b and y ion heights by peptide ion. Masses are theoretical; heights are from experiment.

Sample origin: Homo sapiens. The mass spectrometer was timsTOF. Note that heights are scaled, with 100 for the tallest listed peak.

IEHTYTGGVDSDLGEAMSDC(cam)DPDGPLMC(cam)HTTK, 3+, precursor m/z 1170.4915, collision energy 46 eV
#1 1159.5234 = 55 = y10
#2 1073.4899 = 50 = b10
#3 1044.4965 = 75 = y9
#4 932.4069 = 52 = b18 2+
#5 867.3500 = 57 = y15 2+
#6 823.8340 = 63 = y14 2+
#7 802.3730 = 42 = b7
#8 777.3382 = 61 = y6
#9 745.3516 = 55 = b6
#10 644.3038 = 45 = b5
#11 628.7917 = 80 = y11 2+
#12 481.2405 = 100 = b4
#13 380.1928 = 75 = b3

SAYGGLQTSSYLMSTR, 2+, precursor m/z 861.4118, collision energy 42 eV
#1 1400.6838 = 56 = y13
#2 1359.6249 = 50 = b13
#3 1343.6624 = 65 = y12
#4 1286.6409 = 39 = y11
#5 1173.5569 = 80 = y10
#6 1045.4983 = 89 = y9
#7 944.4506 = 82 = y8
#8 865.4050 = 7 = b9
#9 857.4186 = 85 = y7
#10 778.3730 = 82 = b8
#11 770.3865 = 28 = y6
#12 677.3253 = 39 = b7
#13 607.3232 = 87 = y5
#14 549.2667 = 100 = b6
#15 494.2391 = 75 = y4
#16 436.1827 = 79 = b5
#17 379.1612 = 68 = b4
#18 363.1987 = 71 = y3
#19 322.1397 = 84 = b3
#20 276.1666 = 28 = y2

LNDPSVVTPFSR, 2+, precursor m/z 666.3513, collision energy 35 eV
#1 1104.5684 = 71 = y10
#2 989.5414 = 73 = y9
#3 892.4887 = 49 = y8
#4 805.4567 = 19 = y7
#5 725.3828 = 47 = b7
#6 706.3882 = 79 = y6
#7 626.3144 = 41 = b6
#8 607.3198 = 58 = y5
#9 506.2722 = 100 = y4

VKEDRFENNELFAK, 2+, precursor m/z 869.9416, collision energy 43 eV
#1 1592.7704 = 15 = b13
#2 1374.6648 = 13 = b11
#3 1261.5808 = 54 = b10
#4 1132.5382 = 65 = b9
#5 964.4734 = 37 = y8
#6 607.3450 = 90 = y5
#7 478.3024 = 37 = y4
#8 365.2183 = 100 = y3

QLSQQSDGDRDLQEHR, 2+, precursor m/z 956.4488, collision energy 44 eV
#1 1125.5396 = 52 = y9
#2 953.4911 = 67 = y7
#3 797.3900 = 19 = y6
#4 787.3581 = 60 = b7
#5 682.3631 = 89 = y5
#6 312.1779 = 100 = y2

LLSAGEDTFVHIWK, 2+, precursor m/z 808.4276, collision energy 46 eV
#1 1389.6797 = 34 = y12
#2 1302.6477 = 39 = y11
#3 1283.6631 = 24 = b12
#4 1231.6106 = 19 = y10
#5 1174.5891 = 50 = y9
#6 1170.5790 = 21 = b11
#7 1045.5465 = 34 = y8
#8 930.5196 = 43 = y7
#9 829.4719 = 35 = y6
#10 787.3832 = 29 = b8
#11 686.3356 = 46 = b7
#12 682.4035 = 60 = y5
#13 583.3351 = 52 = y4
#14 446.2762 = 63 = y3
#15 442.2660 = 48 = b5
#16 333.1921 = 100 = y2
#17 314.2074 = 67 = b3
#18 227.1754 = 59 = b2

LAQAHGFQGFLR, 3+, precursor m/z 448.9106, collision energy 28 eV
#1 1032.5374 = 54 = y9
#2 961.5002 = 46 = y8
#3 824.4413 = 100 = y7
#4 767.4199 = 44 = y6
#5 620.3515 = 50 = y5
#6 616.3202 = 54 = y11 2+
#7 578.3045 = 17 = b6
#8 516.7723 = 55 = y9 2+
#9 492.2929 = 87 = y4
#10 481.2538 = 7 = y8 2+

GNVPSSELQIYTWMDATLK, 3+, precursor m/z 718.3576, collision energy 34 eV
#1 1369.6820 = 51 = y11
#2 1128.5394 = 65 = y9
#3 1025.5262 = 87 = b10
#4 965.4761 = 89 = y8
#5 941.9664 = 80 = y16 2+
#6 912.4421 = 74 = b9
#7 864.4284 = 26 = y7
#8 784.3835 = 73 = b8
#9 678.3491 = 60 = y6
#10 671.2995 = 68 = b7
#11 547.3086 = 100 = y5
#12 432.2816 = 88 = y4
#13 260.1969 = 89 = y2

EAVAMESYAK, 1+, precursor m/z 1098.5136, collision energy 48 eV
#1 728.3284 = 91 = y6
#2 597.2878 = 92 = y5
#3 502.2330 = 49 = b5
#4 468.2453 = 69 = y4
#5 381.2133 = 85 = y3
#6 371.1925 = 100 = b4

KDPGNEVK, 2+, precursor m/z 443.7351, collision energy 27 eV
#1 758.3679 = 32 = y7
#2 740.3574 = 40 = b7
#3 643.3409 = 100 = y6
#4 641.2889 = 72 = b6
#5 546.2882 = 24 = y5
#6 512.2463 = 39 = b5
#7 489.2667 = 40 = y4
#8 375.2238 = 25 = y3
#9 341.1819 = 38 = b3
#10 246.1812 = 44 = y2
#11 244.1292 = 29 = b2

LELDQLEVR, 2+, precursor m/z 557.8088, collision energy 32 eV
#1 1001.5262 = 18 = y8
#2 872.4836 = 74 = y7
#3 759.3995 = 30 = y6
#4 644.3726 = 44 = y5
#5 516.3140 = 100 = y4
#6 403.2299 = 43 = y3
#7 274.1874 = 39 = y2

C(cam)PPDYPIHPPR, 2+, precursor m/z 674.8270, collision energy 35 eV
#1 1091.5632 = 36 = y9
#2 879.4835 = 73 = y7
#3 843.3705 = 46 = b7
#4 716.4202 = 82 = y6
#5 633.2337 = 77 = b5
#6 506.2834 = 100 = y4
#7 369.2245 = 87 = y3